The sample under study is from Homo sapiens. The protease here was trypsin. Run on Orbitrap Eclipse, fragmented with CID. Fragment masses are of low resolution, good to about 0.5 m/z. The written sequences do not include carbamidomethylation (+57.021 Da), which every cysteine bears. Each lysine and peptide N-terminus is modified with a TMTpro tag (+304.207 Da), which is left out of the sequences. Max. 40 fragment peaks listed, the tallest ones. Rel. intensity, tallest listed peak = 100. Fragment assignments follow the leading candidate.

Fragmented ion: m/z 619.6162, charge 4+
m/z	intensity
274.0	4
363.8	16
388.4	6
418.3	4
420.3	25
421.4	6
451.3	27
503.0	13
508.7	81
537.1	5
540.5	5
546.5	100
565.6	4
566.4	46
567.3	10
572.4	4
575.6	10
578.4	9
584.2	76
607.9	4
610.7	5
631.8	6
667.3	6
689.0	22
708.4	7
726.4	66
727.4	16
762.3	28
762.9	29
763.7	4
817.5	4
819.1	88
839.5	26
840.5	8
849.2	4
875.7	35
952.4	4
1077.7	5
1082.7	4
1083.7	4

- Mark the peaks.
  363.8 y3^2; 418.3 b1; 420.3 y4^2; 451.3 y1; 566.4 y2; 567.3 y2 iso1; 575.6 b5^2; 631.8 b6^2; 689.0 b7^2; 708.4 y3-H2O; 726.4 y3; 727.4 y3 iso1; 762.9 b8^2; 819.1 b9^2; 839.5 y4; 840.5 y4 iso1; 875.7 b10^2; 952.4 y5; 1082.7 y6-NH3

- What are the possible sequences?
  ISPDKLNFILCDK (99%)

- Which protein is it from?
  Checkpoint protein HUS1 (HUS1, O60921), residues 34 to 46.

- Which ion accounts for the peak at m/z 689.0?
  m/z 689.0 corresponds to b7^2, i.e. the first 7 residues (ISPDKLN), charge 2+.

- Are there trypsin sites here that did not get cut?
  n = 1; after K5.

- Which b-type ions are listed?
  b1, b5, b6, b7, b8, b9 and b10.